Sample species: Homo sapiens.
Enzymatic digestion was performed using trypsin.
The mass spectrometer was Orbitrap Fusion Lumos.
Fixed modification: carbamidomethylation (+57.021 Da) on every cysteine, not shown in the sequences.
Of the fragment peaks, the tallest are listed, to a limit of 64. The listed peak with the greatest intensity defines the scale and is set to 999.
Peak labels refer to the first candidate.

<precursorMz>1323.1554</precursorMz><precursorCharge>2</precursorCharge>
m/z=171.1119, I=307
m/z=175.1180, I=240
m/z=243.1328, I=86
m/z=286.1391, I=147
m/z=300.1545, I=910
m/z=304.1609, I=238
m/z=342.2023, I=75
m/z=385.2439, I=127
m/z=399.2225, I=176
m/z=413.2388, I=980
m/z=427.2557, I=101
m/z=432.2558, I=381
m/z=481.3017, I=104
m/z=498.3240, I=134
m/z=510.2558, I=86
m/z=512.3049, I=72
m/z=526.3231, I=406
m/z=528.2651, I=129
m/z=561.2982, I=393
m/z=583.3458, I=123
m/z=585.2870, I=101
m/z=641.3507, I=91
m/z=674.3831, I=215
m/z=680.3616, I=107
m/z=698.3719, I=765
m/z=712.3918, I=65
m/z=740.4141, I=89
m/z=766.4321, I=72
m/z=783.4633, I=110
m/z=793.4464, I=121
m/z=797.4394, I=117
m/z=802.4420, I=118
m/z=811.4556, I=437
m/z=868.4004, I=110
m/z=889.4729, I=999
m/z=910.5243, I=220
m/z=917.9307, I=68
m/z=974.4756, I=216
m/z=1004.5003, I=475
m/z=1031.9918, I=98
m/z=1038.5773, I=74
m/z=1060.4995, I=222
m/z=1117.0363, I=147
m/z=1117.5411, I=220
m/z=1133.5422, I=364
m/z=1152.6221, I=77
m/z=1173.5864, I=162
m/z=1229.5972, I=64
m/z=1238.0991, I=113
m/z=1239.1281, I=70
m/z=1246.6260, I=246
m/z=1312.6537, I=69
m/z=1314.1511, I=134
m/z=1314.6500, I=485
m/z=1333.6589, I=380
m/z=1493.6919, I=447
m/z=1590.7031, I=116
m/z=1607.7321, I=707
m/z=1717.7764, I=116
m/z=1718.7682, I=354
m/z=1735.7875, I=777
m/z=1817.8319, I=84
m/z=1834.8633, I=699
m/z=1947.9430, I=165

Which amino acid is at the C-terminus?
R (arginine).

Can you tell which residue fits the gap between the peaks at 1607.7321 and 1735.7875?
The gap is 128.0554, which matches glutamine (Q), residue mass 128.0586.

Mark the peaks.
m/z 175.1180: y(1) +R
m/z 304.1609: y(2) +E
m/z 432.2558: y(3) +K
m/z 561.2982: y(4) +E
m/z 674.3831: y(5) +I
m/z 802.4420: y(6) +Q
m/z 889.4729: y(7) +S
m/z 1004.5003: y(8) +D
m/z 1133.5422: y(9) +E
m/z 1246.6260: y(10) +L
m/z 1333.6589: y(11) +S
m/z 1493.6919: y(12) +C
m/z 1607.7321: y(13) +N
m/z 1735.7875: y(14) +Q
m/z 868.4004: y(14)++
m/z 1834.8633: y(15) +V
m/z 917.9307: y(15)++
m/z 1947.9430: y(16) +I
m/z 974.4756: y(16)++
m/z 1031.9918: y(17)++ +D
m/z 1060.4995: y(18)++ +G
m/z 1117.0363: y(19)++ +L
m/z 1173.5864: y(20)++ +L
m/z 1238.0991: y(21)++ +E
m/z 171.1119: b(2) +AV
m/z 300.1545: b(3) +E
m/z 413.2388: b(4) +L
m/z 526.3231: b(5) +L
m/z 583.3458: b(6) +G
m/z 698.3719: b(7) +D
m/z 811.4556: b(8) +I
m/z 910.5243: b(9) +V
m/z 1038.5773: b(10) +Q
m/z 1152.6221: b(11) +N
m/z 1312.6537: b(12) +C
m/z 1229.5972: y(10)-NH3
m/z 1590.7031: y(13)-NH3
m/z 1717.7764: y(14)-H2O
m/z 1718.7682: y(14)-NH3
m/z 1817.8319: y(15)-NH3
m/z 680.3616: b(7)-H2O
m/z 793.4464: b(8)-H2O
m/z 385.2439: a(4)
m/z 783.4633: a(8)
m/z 1314.1511: p-H2O++
m/z 1314.6500: p-NH3++
m/z 243.1328: EL internal
m/z 286.1391: LGD internal
m/z 342.2023: VEL internal
m/z 399.2225: LLGD internal
m/z 1117.5411: y(19)++ isotope

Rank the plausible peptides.
AVELLGDIVQNCSLEDSQIEKER (prob. 99%)

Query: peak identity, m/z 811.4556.
m/z 811.4556 is b(8): the first 8 residues (AVELLGDI), charge 1+.

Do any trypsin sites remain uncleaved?
It contains 1, located after K21.

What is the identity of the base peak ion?
mz=889.4729; ion=y(7); description=the last 7 residues (SQIEKER), charge 1+